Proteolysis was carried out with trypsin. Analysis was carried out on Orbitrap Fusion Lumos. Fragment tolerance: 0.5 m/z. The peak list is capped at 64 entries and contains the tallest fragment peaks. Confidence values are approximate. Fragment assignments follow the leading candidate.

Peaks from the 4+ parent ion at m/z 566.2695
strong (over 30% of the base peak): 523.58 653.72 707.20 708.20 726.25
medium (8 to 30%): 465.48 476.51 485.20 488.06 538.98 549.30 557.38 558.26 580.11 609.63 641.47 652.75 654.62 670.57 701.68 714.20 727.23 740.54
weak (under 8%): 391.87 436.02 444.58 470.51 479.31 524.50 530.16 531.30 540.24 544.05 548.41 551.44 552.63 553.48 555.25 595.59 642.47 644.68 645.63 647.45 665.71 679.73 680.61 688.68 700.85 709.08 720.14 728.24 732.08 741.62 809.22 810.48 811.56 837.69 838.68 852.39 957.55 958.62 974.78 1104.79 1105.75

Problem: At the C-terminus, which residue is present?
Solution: It is lysine (K).

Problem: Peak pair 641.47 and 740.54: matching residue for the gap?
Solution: Gap of 99.07 observed, consistent with residue mass 99.07 for valine (V).

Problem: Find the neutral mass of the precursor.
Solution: By the relation M = (m/z − 1.00728) × 4, M is 2261.049 Da.

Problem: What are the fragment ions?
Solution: 641.47 [y5]; 740.54 [y6]; 488.06 [y8++]; 523.58 [y9++]; 580.11 [y10++]; 653.72 [y11++]; 485.20 [y12+++]; 609.63 [b10++]; 642.47 [y5 isotope]

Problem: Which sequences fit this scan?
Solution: SGYDHSYFFIASFVEDHIK
Certainty: 0.99
Alternatives: none found

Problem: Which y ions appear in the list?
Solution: y5, y6, y8, y9, y10, y11 and y12.

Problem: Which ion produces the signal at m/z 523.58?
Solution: What appears at m/z 523.58 is y9++, namely the last 9 residues (ASFVEDHIK), charge 2+.